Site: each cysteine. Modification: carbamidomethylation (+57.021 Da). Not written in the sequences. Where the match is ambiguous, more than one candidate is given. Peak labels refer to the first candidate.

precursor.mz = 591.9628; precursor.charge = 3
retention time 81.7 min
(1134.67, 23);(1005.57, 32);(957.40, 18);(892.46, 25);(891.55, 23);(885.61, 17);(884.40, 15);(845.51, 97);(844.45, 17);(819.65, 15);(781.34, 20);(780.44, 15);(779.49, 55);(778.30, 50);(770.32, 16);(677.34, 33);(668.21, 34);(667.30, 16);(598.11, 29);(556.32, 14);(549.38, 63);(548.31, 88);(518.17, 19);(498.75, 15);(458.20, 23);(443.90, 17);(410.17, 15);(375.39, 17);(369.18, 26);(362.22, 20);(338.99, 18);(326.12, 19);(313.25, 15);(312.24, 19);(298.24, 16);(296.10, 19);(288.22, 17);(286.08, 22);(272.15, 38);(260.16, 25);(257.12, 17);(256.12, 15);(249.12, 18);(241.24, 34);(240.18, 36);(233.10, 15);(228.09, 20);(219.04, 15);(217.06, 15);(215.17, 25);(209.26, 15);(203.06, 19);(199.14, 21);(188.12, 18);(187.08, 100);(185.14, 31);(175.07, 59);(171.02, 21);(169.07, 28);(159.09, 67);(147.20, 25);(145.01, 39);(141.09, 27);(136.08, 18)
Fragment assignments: 175.07 y1 +R, 288.22 y2 +L, 548.31 y4 +PY, 677.34 y5 +E, 778.30 y6 +T, 891.55 y7 +L, 187.08 b2 +DA, 286.08 b3 +V, 770.32 b7, 498.75 b9++ +LL, 169.07 b2-H2O, 159.09 a2, 136.08 immonium Y
Peptide candidates:
1. DAVAM[Oxidation]HELLTEPYLR (prob. 99%)
Modified residues: oxidation on M5 | Elemental formula: C78H124N20O25S | Calculated monoisotopic mass: 1772.8767 Da | Explained intensity: 30% | Bonds covered: 9 of 14 | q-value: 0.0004 | Protein match: Uncharacterized protein (AB1Y20_001099, A0AB34KAA6) | Residues: 405-419 | Precursor neutral mass: 1772.867 Da

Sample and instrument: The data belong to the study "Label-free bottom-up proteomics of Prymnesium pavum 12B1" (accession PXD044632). Sample origin: Prymnesium parvum. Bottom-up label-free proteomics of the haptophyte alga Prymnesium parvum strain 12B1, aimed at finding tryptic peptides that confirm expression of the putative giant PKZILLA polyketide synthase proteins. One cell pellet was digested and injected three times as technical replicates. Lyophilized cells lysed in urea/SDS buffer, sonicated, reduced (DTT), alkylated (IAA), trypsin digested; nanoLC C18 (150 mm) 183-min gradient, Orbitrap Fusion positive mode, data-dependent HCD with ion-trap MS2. Conditions of this sample: strain: 12B1; material: lyophilized cell pellet; extract: tryptic peptides (urea/SDS lysate). The sample was digested using trypsin. Instrument: Orbitrap Fusion (fragmentation by HCD). Fragment tolerance: 0.5 m/z.